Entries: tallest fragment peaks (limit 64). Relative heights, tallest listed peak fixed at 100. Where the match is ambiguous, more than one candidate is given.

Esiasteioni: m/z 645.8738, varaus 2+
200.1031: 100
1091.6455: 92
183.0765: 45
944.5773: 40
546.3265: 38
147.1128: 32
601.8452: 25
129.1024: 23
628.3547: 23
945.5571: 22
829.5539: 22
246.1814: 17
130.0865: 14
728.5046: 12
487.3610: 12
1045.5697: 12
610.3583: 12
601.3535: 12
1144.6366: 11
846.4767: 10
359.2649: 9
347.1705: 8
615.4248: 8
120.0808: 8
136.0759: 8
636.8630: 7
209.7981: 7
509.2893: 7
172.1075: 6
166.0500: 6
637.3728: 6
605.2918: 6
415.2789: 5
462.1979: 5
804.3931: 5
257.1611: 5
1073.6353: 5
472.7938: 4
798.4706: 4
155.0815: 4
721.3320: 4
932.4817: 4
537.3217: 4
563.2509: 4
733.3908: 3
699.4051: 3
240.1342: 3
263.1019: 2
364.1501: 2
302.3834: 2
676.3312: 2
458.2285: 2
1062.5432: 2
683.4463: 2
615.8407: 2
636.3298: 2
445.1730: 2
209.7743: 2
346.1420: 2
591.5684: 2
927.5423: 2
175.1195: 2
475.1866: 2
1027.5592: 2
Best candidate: AQFDTLQKLVK (99%)
Monoisotopic mass: 1289.7343 Da | Precursor error: -1.0 ppm | Bond coverage: 10 of 10 | Protein match: Tyrosine-protein kinase Yes (YES1, P07947) | Species: Homo sapiens | Measured neutral mass: 1289.733 Da | Order taken from the database: none
Annotated peaks: 147.11 y1+; 246.18 y2+; 359.26 y3+; 487.36 y4+; 615.42 y5+; 728.50 y6+; 829.55 y7+; 415.28 y7++; 944.58 y8+; 472.79 y8++; 1091.65 y9+; 546.33 y9++; 610.36 y10++; 200.10 b2+; 347.17 b3+; 462.20 b4+; 563.25 b5+; 676.33 b6+; 804.39 b7+; 932.48 b8+; 1045.57 b9+; 1144.64 b10+; 129.10 y1-H2O+; 130.09 y1-NH3+; 927.54 y8-NH3+; 1073.64 y9-H2O+; 537.32 y9-H2O++; 601.35 y10-H2O++; 601.85 y10-NH3++; 183.08 b2-NH3+; 445.17 b4-NH3+; 458.23 b8-NH3++; 1027.56 b9-H2O+; 172.11 a2+; 636.86 precursor-H2O++; 257.16 internal QK; 263.10 internal FD; 346.14 internal FDT-H2O; 364.15 internal FDT; 120.08 immonium F

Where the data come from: The specimen is from Homo sapiens. Sample conditions: material: cultured breast cancer cells. The proteins underwent trypsin digestion. Fragmented by HCD.